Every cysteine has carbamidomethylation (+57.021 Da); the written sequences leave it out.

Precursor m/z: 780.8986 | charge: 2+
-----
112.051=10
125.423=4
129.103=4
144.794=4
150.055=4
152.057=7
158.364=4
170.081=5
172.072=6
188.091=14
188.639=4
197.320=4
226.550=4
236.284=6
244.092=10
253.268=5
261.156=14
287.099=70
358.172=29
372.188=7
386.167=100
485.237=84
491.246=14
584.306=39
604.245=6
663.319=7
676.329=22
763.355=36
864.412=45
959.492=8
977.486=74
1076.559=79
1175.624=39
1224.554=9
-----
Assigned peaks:
261.156  y2
491.246  y4
676.329  y6
763.355  y7
864.412  y8
977.486  y9
1076.559  y10
1175.624  y11
172.072  b2
287.099  b3
386.167  b4
485.237  b5
584.306  b6
129.103  y1-H2O
372.188  y3-H2O
358.172  a4
244.092  internal EN
Sequence: [Carbamyl]-GADVVVLTSGQTENK
Match confidence: probable, 90%
PTMs: carbamylation on the N-terminus | Elemental formula: C64H109N19O26 | Calculated monoisotopic mass: 1559.7791 Da | Precursor mass error: +2.3 ppm | Intensity explained: 86% | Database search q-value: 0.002 | Observed mass: 1559.783 Da | Order not shown by the fragments: G1-A2, G10-Q11, T12-E13, N14-K15

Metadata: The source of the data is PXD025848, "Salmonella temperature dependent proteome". Taxon: Salmonella enterica subsp. enterica serovar Typhimurium str. 14028S. Conditions of this sample: strain: 14028s (NCTC 12023); genotype: wild type; material: whole cell lysate; treatment: growth temperature 20 °C; medium: LB medium. Digested with trypsin. MS instrument: Q Exactive.